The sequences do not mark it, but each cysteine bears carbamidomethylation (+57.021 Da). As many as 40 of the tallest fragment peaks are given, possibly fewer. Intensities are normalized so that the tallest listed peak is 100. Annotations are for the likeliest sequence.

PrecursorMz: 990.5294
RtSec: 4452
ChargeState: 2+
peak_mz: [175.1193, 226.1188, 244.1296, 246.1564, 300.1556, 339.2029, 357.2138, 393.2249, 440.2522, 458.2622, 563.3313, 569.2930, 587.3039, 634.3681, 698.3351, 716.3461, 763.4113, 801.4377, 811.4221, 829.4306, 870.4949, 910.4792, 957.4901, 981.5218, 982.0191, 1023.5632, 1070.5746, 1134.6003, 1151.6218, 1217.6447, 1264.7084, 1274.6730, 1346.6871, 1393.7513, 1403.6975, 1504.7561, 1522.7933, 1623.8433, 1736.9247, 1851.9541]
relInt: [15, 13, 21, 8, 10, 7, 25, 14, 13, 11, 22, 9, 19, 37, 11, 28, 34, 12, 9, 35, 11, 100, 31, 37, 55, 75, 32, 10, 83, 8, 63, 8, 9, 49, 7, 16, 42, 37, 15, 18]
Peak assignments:
mz,ion
175.1193,y1 +R
246.1564,y2 +A
393.2249,y3 +F
563.3313,y5 +GL
634.3681,y6 +A
763.4113,y7 +E
910.4792,y8 +F
1023.5632,y9 +I
1151.6218,y10 +Q
1264.7084,y11 +L
1393.7513,y12 +E
1522.7933,y13 +E
1623.8433,y14 +T
1736.9247,y15 +L
1851.9541,y16 +D
244.1296,b2 +KD
357.2138,b3 +L
458.2622,b4 +T
587.3039,b5 +E
716.3461,b6 +E
829.4306,b7 +L
957.4901,b8 +Q
1070.5746,b9 +I
1217.6447,b10 +F
1346.6871,b11 +E
1134.6003,y10-NH3
226.1188,b2-H2O
339.2029,b3-H2O
440.2522,b4-H2O
569.2930,b5-H2O
698.3351,b6-H2O
811.4221,b7-H2O
801.4377,a7
981.5218,precursor-H2O²⁺
982.0191,precursor-NH3²⁺
Possible peptides:
1. KDLTEELQIFEAGLFAR - near certain
Chemical formula: C90H142N22O28
Error: +4.0 ppm
Cleavages seen: 15 of 16
Source protein: DNA-directed RNA polymerase subunit beta (rpoB, Q7N9A4)
Protein positions: 958-974
Species: Photorhabdus laumondii
Neutral mass: 1979.044 Da

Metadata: Species of origin: Photorhabdus laumondii. The peptides result from digestion with trypsin. Measurements were performed with Q Exactive as the instrument.